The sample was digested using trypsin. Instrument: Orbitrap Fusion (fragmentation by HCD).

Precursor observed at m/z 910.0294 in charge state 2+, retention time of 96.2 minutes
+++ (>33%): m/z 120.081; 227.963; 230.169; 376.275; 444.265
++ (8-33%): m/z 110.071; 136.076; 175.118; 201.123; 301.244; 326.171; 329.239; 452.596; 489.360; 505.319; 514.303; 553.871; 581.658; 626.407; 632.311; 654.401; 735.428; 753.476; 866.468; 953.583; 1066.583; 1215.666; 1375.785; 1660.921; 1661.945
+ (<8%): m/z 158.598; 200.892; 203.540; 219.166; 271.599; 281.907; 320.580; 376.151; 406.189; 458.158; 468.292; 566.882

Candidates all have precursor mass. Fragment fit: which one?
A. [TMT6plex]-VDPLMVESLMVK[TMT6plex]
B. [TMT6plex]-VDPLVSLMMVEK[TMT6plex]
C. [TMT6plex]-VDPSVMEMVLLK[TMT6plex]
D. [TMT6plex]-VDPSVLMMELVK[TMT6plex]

Choose B, [TMT6plex]-VDPLVSLMMVEK[TMT6plex]. Matched b and y ions: 5 for A, 12 for B, 5 for C and 4 for D.

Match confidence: confident, 99%
Labelled peaks: 376.28 [y1+]; 505.32 [y2+]; 735.43 [y4+]; 866.47 [y5+]; 1066.58 [y7+]; 1375.79 [y10+]; 329.24 [b1+]; 444.27 [b2+]; 654.40 [b4+]; 753.48 [b5+]; 953.58 [b7+]; 1215.67 [b9+]; 301.24 [a1+]; 626.41 [a4+]; 201.12 [internal SL]; 326.17 [internal DPL]; 230.17 [whole tag]